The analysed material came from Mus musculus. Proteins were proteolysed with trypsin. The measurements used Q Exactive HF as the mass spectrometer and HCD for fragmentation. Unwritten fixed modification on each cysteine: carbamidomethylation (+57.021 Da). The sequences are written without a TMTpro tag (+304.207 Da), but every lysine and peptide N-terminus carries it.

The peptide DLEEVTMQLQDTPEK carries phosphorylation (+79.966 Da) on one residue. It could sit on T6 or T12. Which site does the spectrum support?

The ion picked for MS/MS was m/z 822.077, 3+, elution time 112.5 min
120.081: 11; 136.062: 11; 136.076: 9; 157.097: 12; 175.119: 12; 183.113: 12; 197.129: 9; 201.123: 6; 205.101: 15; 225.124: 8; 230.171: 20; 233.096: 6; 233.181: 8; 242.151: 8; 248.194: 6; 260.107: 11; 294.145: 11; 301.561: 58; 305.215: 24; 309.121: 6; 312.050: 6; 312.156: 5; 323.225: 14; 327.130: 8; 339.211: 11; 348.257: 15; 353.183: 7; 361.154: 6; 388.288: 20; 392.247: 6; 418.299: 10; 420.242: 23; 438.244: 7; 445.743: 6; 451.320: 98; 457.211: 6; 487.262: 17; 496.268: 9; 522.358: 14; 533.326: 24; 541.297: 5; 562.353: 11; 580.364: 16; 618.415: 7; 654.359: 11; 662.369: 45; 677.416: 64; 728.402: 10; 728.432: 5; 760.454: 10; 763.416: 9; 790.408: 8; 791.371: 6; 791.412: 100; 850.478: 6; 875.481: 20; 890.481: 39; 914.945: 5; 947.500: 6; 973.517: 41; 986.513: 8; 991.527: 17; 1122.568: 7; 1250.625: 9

Ion(s) b6 at 991.527, b7 at 1122.568 and b8 at 1250.625: match for T12, no match for T6. The peptide is DLEEVTMQLQDT[Phospho]PEK; the site is T12.

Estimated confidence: secure
Ions assigned: y1 (451.320) | y2 (580.364) | y3 (677.416) | y3^2 (339.211) | b1 (420.242) | b2 (533.326) | b3 (662.369) | b4 (791.412) | b5 (890.481) | b6 (991.527) | b7 (1122.568) | b8 (1250.625) | y2-18 (562.353) | y4-98 (760.454) | y5-98 (875.481) | y5-98^2 (438.244) | b6-18 (973.517) | a1 (392.247) | a4 (763.416) | internal VT-18 (183.113) | internal VT (201.123) | internal TM-28 (205.101) | internal TM (233.096) | internal QL (242.151) | internal MQ (260.107) | internal TMQ (361.154) | cleaved tag (305.215)